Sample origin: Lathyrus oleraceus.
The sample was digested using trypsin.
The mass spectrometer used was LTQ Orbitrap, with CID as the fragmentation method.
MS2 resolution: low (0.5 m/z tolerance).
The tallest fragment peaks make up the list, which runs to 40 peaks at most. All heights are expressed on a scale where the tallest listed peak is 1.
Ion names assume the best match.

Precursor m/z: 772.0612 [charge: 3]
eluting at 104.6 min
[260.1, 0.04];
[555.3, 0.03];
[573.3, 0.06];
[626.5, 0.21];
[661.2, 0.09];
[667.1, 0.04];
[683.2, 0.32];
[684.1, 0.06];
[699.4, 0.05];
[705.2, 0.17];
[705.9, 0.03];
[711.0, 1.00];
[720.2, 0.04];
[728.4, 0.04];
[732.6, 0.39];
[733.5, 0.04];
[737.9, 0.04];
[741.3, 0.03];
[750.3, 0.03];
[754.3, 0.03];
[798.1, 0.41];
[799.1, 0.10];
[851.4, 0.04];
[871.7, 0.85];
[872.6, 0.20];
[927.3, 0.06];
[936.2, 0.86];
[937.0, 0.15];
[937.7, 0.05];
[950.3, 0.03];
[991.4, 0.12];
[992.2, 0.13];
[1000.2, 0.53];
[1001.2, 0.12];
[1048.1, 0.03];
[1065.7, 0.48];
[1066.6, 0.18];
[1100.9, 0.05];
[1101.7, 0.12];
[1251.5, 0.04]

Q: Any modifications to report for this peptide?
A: None.

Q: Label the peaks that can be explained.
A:
1251.5 → y12+
626.5 → y12++
683.2 → y13++
732.6 → y14++
798.1 → y15++
871.7 → y16++
936.2 → y17++
1000.2 → y18++
667.1 → y18+++
1065.7 → y19++
711.0 → y19+++
1100.9 → y20++
573.3 → b5+
720.2 → b6+
851.4 → b7+
950.3 → b8+
737.9 → b14++
260.1 → y2-H2O+
661.2 → y18-H2O+++
555.3 → b5-H2O+
705.2 → y19-NH3+++ or y19-H2O+++
991.4 → y18-H2O++ or y18-NH3++

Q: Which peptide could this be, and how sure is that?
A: LAMQEFMVLPVGASSFKEAMK, probability 0.99

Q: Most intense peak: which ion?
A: m/z 711.0 is due to y19+++, that is, the last 19 residues (MQEFMVLPVGASSFKEAMK), charge 3+.